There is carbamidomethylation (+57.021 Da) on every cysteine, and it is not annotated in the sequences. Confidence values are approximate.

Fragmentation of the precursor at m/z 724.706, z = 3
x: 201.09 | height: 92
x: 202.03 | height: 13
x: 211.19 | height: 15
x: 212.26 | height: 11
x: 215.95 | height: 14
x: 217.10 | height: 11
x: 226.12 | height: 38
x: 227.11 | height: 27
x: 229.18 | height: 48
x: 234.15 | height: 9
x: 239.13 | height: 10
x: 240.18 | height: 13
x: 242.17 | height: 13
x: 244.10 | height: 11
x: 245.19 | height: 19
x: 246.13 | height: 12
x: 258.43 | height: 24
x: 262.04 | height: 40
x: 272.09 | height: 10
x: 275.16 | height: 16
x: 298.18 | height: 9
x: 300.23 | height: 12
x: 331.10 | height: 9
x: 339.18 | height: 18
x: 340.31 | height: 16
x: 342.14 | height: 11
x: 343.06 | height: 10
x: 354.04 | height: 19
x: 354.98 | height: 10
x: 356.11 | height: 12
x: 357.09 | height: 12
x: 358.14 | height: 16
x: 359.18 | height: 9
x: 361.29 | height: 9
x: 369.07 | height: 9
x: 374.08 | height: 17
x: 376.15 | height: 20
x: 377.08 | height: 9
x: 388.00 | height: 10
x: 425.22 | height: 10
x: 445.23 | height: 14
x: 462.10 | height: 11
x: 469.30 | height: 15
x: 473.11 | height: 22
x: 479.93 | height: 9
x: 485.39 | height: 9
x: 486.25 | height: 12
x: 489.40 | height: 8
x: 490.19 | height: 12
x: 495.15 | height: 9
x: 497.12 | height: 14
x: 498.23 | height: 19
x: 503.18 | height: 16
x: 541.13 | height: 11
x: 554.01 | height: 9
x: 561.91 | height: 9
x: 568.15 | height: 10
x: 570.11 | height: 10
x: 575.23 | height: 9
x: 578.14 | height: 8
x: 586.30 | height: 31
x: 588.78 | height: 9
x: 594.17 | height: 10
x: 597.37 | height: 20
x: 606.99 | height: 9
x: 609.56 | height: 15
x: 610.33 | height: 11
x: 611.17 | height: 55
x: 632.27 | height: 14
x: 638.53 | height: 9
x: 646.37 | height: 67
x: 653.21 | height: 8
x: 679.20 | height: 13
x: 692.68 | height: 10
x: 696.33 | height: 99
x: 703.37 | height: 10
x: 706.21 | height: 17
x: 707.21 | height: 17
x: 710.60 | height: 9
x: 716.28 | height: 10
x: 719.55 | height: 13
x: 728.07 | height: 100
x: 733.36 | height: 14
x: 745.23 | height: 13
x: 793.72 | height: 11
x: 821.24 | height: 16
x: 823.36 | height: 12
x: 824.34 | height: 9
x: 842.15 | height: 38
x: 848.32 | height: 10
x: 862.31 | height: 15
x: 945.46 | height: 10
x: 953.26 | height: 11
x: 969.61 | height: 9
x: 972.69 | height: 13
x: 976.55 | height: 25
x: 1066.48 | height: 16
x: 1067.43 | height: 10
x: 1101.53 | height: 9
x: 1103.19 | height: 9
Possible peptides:
* DIFNPMPAGKDQLLEDIQK [99%]
Elemental formula: C96H154N24O31S
Explained intensity: 23%
Taxon: Bacillus subtilis
Stretches of unproven order: D1-I2, P7-K10, D11-L13, D16-I17, Q18-K19
Explained peaks:
275.16  y2
503.18  y4
632.27  y5
745.23  y6
1101.53  y9
728.07  y13²⁺
793.72  y14²⁺
842.15  y15²⁺
972.69  y17²⁺
229.18  b2
376.15  b3
490.19  b4
201.09  a2

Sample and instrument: The material is from Bacillus subtilis subsp. subtilis NCIB 3610 = ATCC 6051 = DSM 10. Conditions of this sample: strain: NCIB 3610; material: pellicle biofilm cells; time: 32 h. The sample was digested using trypsin. Frag. method: HCD. MS2 resolution: low (0.5 m/z tolerance).